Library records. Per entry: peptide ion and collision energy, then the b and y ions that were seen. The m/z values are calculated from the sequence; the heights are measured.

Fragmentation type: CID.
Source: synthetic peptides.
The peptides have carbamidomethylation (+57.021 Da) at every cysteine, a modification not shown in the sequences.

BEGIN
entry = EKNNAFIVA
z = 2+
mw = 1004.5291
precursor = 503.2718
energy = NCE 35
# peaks
189.123:14 [y2]
258.145:5 [b2]
302.207:4 [y3]
372.188:4 [b3]
409.214:14 [b7 2+]
438.751:4 [y8 2+]
449.276:42 [y4]
458.748:100 [b8 2+]
486.231:11 [b4]
557.268:4 [b5]
704.336:4 [b6]
748.399:3 [y7]
817.420:25 [b7]
916.489:1 [b8]
END

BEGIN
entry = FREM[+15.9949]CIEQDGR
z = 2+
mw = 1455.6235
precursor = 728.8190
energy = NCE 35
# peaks
232.140:51 [y2]
304.177:3 [b2]
347.167:2 [y3]
433.219:4 [b3]
475.226:18 [y4]
580.255:3 [b4]
604.269:8 [y5]
655.285:2 [y10 2+]
717.353:4 [y6]
740.285:1 [b5]
853.370:6 [b6]
877.383:5 [y7]
982.412:20 [b7]
1024.419:4 [y8]
1110.471:5 [b8]
1153.461:7 [y9]
1225.498:100 [b9]
1282.519:3 [b10]
END

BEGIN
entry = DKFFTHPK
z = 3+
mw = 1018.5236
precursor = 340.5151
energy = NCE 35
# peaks
147.113:22 [y1]
191.116:9 [y3 2+]
241.640:11 [y4 2+]
244.166:100 [y2]
269.637:6 [b4 2+]
315.174:28 [y5 2+]
320.160:56 [b5 2+]
381.224:28 [y3]
388.690:78 [b6 2+]
391.198:9 [b3]
437.216:33 [b7 2+]
452.756:15 [y7 2+]
482.272:72 [y4]
538.266:9 [b4]
629.341:11 [y5]
639.314:4 [b5]
END

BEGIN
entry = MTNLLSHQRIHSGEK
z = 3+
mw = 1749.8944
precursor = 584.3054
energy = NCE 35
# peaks
233.095:7 [b2]
333.177:1 [y3]
347.138:6 [b3]
413.730:3 [y7 2+]
420.209:4 [y4]
460.222:6 [b4]
463.232:1 [b8 2+]
477.759:8 [y8 2+]
541.282:15 [b9 2+]
546.289:7 [y9 2+]
557.268:5 [y5]
573.307:12 [b5]
589.805:3 [y10 2+]
646.347:59 [y11 2+]
660.339:2 [b6]
666.354:3 [b11 2+]
670.352:3 [y6]
702.889:28 [y12 2+]
738.380:2 [b13 2+]
759.910:100 [y13 2+]
797.397:3 [b7]
802.902:17 [b14 2+]
810.434:53 [y14 2+]
826.453:2 [y7]
925.456:1 [b8]
END

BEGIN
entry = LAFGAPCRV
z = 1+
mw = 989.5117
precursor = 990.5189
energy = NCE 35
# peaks
460.255:4 [b5]
531.271:32 [y4]
557.308:6 [b6]
602.308:11 [y5]
659.329:21 [y6]
717.339:4 [b7]
806.398:19 [y7]
873.440:100 [b8]
877.435:9 [y8]
END

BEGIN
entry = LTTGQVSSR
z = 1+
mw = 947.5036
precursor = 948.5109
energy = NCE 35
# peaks
349.183:29 [y3]
373.208:3 [b4]
448.251:69 [y4]
501.267:40 [b5]
576.310:18 [y5]
600.335:91 [b6]
633.331:100 [y6]
687.367:22 [b7]
734.379:83 [y7]
774.399:19 [b8]
835.427:21 [y8]
END

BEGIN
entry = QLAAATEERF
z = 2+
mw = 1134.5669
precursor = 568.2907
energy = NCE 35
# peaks
166.086:1 [y1]
242.150:14 [b2]
313.187:12 [b3]
322.187:10 [y2]
341.164:3 [y5 2+]
376.682:1 [y6 2+]
384.224:9 [b4]
412.201:3 [y7 2+]
447.719:7 [y8 2+]
451.230:29 [y3]
455.261:11 [b5]
485.751:30 [b9 2+]
504.261:5 [y9 2+]
556.309:2 [b6]
580.273:34 [y4]
681.320:100 [y5]
685.352:4 [b7]
752.357:82 [y6]
814.394:3 [b8]
823.394:37 [y7]
894.432:53 [y8]
END

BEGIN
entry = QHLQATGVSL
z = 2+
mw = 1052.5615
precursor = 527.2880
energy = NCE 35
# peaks
219.134:63 [y2]
318.202:1 [y3]
340.180:4 [b6 2+]
368.690:7 [b7 2+]
375.224:9 [y4]
379.209:5 [b3]
418.225:19 [b8 2+]
461.741:51 [b9 2+]
476.271:11 [y5]
507.267:6 [b4]
547.309:6 [y6]
578.305:11 [b5]
675.367:2 [y7]
679.352:15 [b6]
736.374:6 [b7]
788.451:1 [y8]
835.442:100 [b8]
922.474:8 [b9]
END

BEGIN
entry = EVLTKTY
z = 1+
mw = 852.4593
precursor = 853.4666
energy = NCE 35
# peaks
283.129:2 [y2]
342.202:6 [b3]
411.224:18 [y3]
443.250:31 [b4]
512.271:25 [y4]
571.345:35 [b5]
625.356:21 [y5]
672.393:100 [b6]
724.424:6 [y6]
END